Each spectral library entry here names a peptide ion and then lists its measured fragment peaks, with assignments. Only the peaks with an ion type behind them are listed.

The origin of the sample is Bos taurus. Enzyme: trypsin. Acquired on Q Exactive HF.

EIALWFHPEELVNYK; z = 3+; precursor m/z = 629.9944
136.08(28) <imm(Y)>
147.11(18) <y1>
159.09(34) <imm(W)>
215.14(100) <a2>
225.12(22) <b2-H2O>
243.14(27) <b2>
285.14(42) <internal FH>
296.16(23) <b3-H2O>
310.18(13) <y2>
424.22(30) <y3>
471.21(33) <internal WFH>
496.25(14) <y8 2+>
564.79(22) <y9 2+>
731.37(32) <y11 2+>
731.87(37) <y11 2+ iso1>
991.51(97) <y8>
1128.55(20) <y9>
Confidence in the match: 0.99

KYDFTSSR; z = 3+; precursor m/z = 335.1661
74.06(84) <imm(T)>
84.08(100) <imm(K-NH3)>
88.04(4) <imm(D)>
101.11(7) <a1>
120.08(70) <imm(F)>
136.08(19) <imm(Y)>
158.09(10) <y1-NH3>
175.12(33) <y1>
262.15(25) <y2>
292.17(7) <b2>
331.18(6) <y3-H2O>
349.18(74) <y3>
389.18(5) <b3-H2O>
390.16(8) <b3-NH3>
407.19(22) <b3>
450.23(12) <y4>
Confidence in the match: 0.99

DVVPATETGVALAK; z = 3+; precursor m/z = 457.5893
102.06(24) <imm(E)>
129.10(53) <y1-H2O>
141.10(19) <internal PA-CO>
147.11(33) <y1>
169.10(27) <internal PA>
187.11(100) <a2>
197.13(17) <internal VP>
201.12(23) <y2-NH3>
215.10(53) <b2>
218.15(16) <y2>
231.10(12) <internal TE>
270.14(15) <internal PAT>
402.27(17) <y4>
501.34(16) <y5>
520.29(19) <y11-H2O 2+>
558.36(31) <y6>
659.41(14) <y7>
Confidence in the match: 0.99

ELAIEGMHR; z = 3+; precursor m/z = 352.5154
84.04(9) <imm(E-H2O)>
86.10(100) <imm(L/I)>
102.06(6) <a1>
104.05(2) <imm(M)>
110.07(6) <imm(H)>
156.59(4) <y2 2+>
157.13(41) <internal LA-CO>
175.12(15) <y1>
185.13(6) <internal LA>
215.14(14) <a2>
225.12(5) <b2-H2O>
243.13(5) <b2>
250.62(3) <y4 2+>
306.14(26) <y5-H2O 2+>
312.18(3) <y2>
315.14(3) <y5 2+>
371.69(6) <y6 2+>
500.24(18) <y4>
611.26(3) <y5-H2O>
629.28(27) <y5>
Confidence in the match: 0.99